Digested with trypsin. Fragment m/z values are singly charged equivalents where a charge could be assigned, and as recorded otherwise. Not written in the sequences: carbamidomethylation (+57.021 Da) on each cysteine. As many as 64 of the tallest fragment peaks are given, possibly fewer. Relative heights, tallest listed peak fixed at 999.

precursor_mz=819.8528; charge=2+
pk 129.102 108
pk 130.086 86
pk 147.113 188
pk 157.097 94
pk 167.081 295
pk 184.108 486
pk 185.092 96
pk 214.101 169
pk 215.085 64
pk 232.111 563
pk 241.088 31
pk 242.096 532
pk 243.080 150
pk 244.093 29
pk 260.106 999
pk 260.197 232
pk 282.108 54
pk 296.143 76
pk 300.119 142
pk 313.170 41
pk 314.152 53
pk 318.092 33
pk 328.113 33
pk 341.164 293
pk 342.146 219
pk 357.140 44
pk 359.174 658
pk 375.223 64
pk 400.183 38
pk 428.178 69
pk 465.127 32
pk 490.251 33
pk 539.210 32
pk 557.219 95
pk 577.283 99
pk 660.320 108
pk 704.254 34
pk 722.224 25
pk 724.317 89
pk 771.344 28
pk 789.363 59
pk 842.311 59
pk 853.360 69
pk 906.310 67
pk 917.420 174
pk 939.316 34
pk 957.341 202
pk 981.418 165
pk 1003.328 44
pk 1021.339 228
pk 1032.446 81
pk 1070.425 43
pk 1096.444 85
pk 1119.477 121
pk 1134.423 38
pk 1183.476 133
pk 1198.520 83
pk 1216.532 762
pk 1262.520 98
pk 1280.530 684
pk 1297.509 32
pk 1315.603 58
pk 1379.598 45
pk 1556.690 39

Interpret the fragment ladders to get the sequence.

In neutral form, the 2+ precursor at m/z 819.8528 has a mass of 1637.691 Da.

The y ladder begins at 19.018 (water plus a proton) and is read from the C-terminus:
y1 147.113: +128.095 = K
y2 260.197: +113.084 = L/I
y3 375.223: +115.026 = D
y4 490.251: +115.028 = D
y5 577.283: +87.032 = S
y6 724.317: +147.034 = M(+15.99)
y7 853.360: +129.043 = E
y 981.418: +128.058 = possibly Q, or A + G
y 1096.444: +115.026 = D
y 1183.476: +87.032 = S
y 1280.530: +97.054 = P
y 1379.598: +99.068 = V
From the last y ion to the intact peptide (MH+): 259.10 = possibly C(+57.02) + V, or M + Q

b series from the N-terminal end, starting value H+ (1.007):
b2 260.106: +259.099 = possibly C(+57.02) + V, or M + Q
b3 359.174: +99.068 = V

What the steps support is (259.099 Da)VPSD(128.058 Da)EM(ox)SDDLK; they leave the rest open. L is written for L/I.

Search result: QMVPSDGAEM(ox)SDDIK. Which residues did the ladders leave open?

- QM: calculated 259.099, observed 259.099
- GA: calculated 128.059, observed 128.058
Total: 1637.691 Da calculated, 1637.691 Da from the precursor.

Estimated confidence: 99%
Fragment matches: y(1) +K = 147.113 | y(2) +I = 260.197 | y(3) +D = 375.223 | y(4) +D = 490.251 | y(5) +S = 577.283 | y(6) +M(ox) = 724.317 | y(7) +E = 853.360 | y(9) +GA = 981.418 | y(10) +D = 1096.444 | y(11) +S = 1183.476 | y(12) +P = 1280.530 | y(13) +V = 1379.598 | b(2) +QM = 260.106 | b(3) +V = 359.174 | y(1)-H2O = 129.102 | y(1)-NH3 = 130.086 | y(6)-CH4SO = 660.320 | y(7)-CH4SO = 789.363 | y(9)-CH4SO = 917.420 | y(10)-CH4SO = 1032.446 | y(11)-CH4SO = 1119.477 | y(12)-CH4SO = 1216.532 | y(12)-H2O = 1262.520 | y(13)-CH4SO = 1315.603 | b(2)-H2O = 242.096 | b(2)-NH3 = 243.080 | b(3)-H2O = 341.164 | b(3)-NH3 = 342.146 | a(2) = 232.111 | internal PS-CO = 157.097 | internal PS-H2O = 167.081 | internal PS = 185.092 | internal DGA = 244.093 | internal PSD-H2O = 282.108 | internal PSD = 300.119 | internal SDD = 318.092 | internal PSDG = 357.140 | internal PSDGA = 428.178 | internal M(ox)SDD = 465.127 | internal PSDGAE = 557.219